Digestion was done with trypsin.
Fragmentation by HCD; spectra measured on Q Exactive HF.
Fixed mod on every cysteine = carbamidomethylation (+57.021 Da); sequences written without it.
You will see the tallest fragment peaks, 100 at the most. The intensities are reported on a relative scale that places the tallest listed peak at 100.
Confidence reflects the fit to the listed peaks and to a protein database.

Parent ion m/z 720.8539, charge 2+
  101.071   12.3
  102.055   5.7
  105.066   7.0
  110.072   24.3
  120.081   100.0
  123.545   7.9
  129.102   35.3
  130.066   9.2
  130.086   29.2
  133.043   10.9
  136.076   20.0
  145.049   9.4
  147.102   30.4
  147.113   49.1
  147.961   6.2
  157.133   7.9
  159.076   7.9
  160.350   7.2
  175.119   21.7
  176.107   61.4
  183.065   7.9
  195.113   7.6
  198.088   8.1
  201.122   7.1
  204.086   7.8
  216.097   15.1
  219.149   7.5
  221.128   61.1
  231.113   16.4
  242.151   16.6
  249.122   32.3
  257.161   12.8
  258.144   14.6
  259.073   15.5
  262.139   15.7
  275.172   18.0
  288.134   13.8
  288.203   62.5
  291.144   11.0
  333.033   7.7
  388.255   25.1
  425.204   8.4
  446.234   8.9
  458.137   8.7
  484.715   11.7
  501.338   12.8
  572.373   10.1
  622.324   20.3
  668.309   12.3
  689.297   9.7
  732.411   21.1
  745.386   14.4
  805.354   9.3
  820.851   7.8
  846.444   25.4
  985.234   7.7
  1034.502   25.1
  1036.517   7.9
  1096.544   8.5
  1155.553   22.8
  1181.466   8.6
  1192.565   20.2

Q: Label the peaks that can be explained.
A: y1 at 147.113, y2 at 275.172, y3 at 388.255, y4 at 501.338, y5 at 572.373, y6 at 732.411, y7 at 846.444, y9 at 1034.502, y11 at 1192.565, b2 at 249.122, y1-H2O at 129.102, y1-NH3 at 130.086, y2-H2O at 257.161, y2-NH3 at 258.144, b2-H2O at 231.113, b3-H2O at 288.134, a2 at 221.128, TG internal at 159.076, GTG-H2O internal at 198.088, GTG internal at 216.097, LQ internal at 242.151, Imm-Q at 101.071, Imm-F at 120.081, Imm-C(cam) at 133.043

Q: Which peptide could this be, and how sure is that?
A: FTGTGMNCALLQK
Assignment confidence: very high, 99%
Not ruled out: none in contention

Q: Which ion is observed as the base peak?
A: m/z 120.081 is assigned as Imm-F, that is, the immonium ion of phenylalanine.

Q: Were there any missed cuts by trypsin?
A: No, none.

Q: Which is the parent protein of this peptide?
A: Pherophorin domain-containing protein (CHLRE_11g468800v5, A0A2K3D874), residues 228 to 240.